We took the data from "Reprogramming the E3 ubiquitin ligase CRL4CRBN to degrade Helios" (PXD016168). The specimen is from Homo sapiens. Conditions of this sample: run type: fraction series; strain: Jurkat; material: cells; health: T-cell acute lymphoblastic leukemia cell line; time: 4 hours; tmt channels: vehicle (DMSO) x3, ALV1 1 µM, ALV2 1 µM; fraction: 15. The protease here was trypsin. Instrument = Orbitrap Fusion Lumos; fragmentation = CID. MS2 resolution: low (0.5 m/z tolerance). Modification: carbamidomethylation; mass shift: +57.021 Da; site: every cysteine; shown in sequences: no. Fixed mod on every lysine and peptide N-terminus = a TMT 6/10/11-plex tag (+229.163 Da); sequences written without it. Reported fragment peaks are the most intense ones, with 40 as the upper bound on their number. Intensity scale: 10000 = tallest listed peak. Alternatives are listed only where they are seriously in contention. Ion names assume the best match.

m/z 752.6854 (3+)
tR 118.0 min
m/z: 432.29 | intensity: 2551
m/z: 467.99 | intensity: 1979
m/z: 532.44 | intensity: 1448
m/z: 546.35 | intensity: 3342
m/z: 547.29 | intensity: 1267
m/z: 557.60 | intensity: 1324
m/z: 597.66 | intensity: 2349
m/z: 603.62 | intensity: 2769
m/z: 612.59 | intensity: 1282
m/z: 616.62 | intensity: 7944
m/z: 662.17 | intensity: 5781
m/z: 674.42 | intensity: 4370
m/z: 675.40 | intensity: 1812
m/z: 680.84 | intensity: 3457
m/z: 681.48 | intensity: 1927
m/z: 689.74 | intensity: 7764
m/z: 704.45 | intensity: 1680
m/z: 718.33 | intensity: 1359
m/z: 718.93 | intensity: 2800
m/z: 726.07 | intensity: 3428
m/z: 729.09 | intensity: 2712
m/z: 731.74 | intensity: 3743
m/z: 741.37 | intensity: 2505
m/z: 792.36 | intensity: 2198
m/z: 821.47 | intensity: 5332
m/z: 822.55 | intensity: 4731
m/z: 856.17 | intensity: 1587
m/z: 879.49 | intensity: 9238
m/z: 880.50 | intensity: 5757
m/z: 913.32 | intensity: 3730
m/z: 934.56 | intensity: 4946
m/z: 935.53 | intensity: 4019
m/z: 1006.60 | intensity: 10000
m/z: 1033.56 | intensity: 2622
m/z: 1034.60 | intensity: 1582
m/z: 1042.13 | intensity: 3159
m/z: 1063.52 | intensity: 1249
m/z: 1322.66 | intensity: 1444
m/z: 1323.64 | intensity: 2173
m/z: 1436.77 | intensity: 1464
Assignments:
879.49,b6
689.74,y11(2+)
662.17,b10(2+)
880.50,b6+i
821.47,y6
934.56,y7
674.42,y5
913.32,b14(2+)
546.35,y4
603.62,b9-H2O(2+)
1033.56,y8
432.29,y3
597.66,y9(2+)
467.99,y7(2+)
675.40,y5+i
856.17,b13(2+)
1034.60,y8+i
532.44,b8(2+)
1322.66,b10
718.33,b11(2+)
612.59,b9(2+)
547.29,y4+i
1063.52,b8
Likeliest peptide: FNESGDPSCVIM[+15.9949]QNWAR (0.99)
Theoretical neutral mass: 2255.0302 Da
Mass error: +1.8 ppm
Bond coverage: 8 of 16
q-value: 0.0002
Protein match: Spliceosome associated factor 3, U4/U6 recycling protein (SART3, Q15020)
Organism: Homo sapiens
Order not shown by the fragments: F1-D6, P7-S8, W15-R17